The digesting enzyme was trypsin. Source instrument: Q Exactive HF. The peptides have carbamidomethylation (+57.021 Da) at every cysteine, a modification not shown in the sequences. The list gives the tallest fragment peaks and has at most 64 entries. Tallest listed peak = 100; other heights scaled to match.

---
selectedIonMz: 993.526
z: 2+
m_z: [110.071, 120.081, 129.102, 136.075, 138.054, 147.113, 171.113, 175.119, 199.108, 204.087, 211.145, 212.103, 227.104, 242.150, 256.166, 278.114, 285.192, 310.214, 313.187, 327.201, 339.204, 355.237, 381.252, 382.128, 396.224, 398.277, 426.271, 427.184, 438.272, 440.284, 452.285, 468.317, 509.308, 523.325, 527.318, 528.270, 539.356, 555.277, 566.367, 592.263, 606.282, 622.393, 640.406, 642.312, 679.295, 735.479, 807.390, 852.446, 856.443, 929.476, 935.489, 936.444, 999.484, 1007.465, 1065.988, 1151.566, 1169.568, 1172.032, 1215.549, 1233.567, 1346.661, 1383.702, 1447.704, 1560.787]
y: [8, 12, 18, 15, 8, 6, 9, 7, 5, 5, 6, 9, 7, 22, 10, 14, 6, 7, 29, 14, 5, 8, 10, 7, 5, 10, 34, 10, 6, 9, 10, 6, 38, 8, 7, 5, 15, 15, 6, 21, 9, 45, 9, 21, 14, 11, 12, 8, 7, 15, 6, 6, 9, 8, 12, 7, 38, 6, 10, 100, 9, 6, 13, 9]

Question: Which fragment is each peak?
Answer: [(171.113, "b2"), (199.108, "int. PE-CO"), (211.145, "int. IP"), (227.104, "int. PE"), (242.150, "b3"), (256.166, "int. AAL"), (285.192, "a4"), (313.187, "b4"), (355.237, "int. VAAL"), (382.128, "y3"), (398.277, "a5"), (426.271, "b5"), (427.184, "int. PEAE"), (528.270, "y5-CH4SO"), (539.356, "b6"), (555.277, "int. PEAEK"), (592.263, "y5"), (622.393, "b7-H2O"), (640.406, "b7"), (642.312, "int. PEAEKS"), (679.295, "y6"), (735.479, "b8-H2O"), (807.390, "y7"), (936.444, "y8"), (1007.465, "y9"), (1169.568, "y11-CH4SO"), (1215.549, "y11-H2O"), (1233.567, "y11"), (1346.661, "y12"), (1383.702, "y13-CH4SO"), (1447.704, "y13"), (1560.787, "y14")]

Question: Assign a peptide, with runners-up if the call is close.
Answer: AVAALLTIPEAEKSPLM(+15.99)SE (high, 98%)

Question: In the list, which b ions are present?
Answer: b2, b3, b4, b5, b6 and b7.

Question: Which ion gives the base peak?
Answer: The peak at m/z 1233.567 is assigned to y11, which represents the last 11 residues (PEAEKSPLMSE), charge 1+.

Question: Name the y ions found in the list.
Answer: y3, y5, y6, y7, y8, y9, y11, y12, y13 and y14.

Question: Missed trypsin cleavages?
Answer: 1 missed: after K13.